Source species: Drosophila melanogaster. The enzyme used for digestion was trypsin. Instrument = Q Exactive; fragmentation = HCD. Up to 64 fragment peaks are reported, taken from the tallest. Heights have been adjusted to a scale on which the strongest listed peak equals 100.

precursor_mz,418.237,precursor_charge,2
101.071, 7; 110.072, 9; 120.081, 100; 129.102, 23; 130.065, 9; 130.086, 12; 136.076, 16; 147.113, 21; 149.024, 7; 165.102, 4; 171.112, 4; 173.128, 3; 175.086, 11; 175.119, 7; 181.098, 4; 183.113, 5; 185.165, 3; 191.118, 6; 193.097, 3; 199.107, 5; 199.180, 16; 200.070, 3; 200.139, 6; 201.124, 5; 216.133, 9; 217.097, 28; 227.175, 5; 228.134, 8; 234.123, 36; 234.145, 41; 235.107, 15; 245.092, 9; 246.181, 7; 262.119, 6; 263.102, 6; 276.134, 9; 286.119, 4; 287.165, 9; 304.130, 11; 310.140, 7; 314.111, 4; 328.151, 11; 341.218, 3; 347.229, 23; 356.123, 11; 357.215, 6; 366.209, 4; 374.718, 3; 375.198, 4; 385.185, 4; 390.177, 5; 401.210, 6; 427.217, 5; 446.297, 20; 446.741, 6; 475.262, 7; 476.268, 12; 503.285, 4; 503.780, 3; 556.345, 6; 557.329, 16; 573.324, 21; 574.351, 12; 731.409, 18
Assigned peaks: 147.113 is y1 +K | 246.181 is y2 +V | 347.229 is y3 +T | 574.351 is y5 +LN | 262.119 is b2 +NF | 129.102 is y1-H2O | 130.086 is y1-NH3 | 556.345 is y5-H2O | 557.329 is y5-NH3 | 245.092 is b2-NH3 | 234.123 is a2 | 120.081 is F immonium
Suggested sequence: NFLNTVK
Estimated confidence: low, 50%
Also possible: NFINTVK [low, 50%]